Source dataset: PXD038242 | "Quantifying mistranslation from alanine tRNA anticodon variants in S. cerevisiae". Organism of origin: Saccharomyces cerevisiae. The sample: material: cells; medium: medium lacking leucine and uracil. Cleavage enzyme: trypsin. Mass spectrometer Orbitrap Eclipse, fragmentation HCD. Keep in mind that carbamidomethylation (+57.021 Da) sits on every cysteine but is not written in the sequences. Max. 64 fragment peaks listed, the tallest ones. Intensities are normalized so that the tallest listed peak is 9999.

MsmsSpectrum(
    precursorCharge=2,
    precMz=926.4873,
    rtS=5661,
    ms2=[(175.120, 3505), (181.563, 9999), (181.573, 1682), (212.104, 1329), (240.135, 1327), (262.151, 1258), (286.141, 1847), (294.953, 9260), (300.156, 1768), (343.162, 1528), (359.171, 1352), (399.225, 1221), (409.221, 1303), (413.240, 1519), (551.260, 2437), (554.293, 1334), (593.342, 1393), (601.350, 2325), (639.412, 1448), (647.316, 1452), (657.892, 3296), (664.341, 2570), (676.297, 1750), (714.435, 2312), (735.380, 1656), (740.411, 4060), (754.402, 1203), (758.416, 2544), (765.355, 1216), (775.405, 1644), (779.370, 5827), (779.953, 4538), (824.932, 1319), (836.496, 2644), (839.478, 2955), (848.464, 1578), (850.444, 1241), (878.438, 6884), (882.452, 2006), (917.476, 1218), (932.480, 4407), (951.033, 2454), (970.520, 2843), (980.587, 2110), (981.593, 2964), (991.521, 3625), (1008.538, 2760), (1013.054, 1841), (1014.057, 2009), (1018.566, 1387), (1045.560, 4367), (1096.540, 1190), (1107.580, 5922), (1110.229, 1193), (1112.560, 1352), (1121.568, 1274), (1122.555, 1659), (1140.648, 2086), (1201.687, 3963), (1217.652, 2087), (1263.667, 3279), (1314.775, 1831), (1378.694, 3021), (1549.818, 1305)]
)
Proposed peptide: FGVK(carb)NGVHMVFASFIR (35%)
Fragment matches:
175.12,y1
593.34,y5
740.41,y6
839.48,y7
970.52,y8
1107.58,y9
554.29,y9(2+)
1263.67,y11
882.45,b8
1112.56,b10
917.48,precursor-H2O(2+)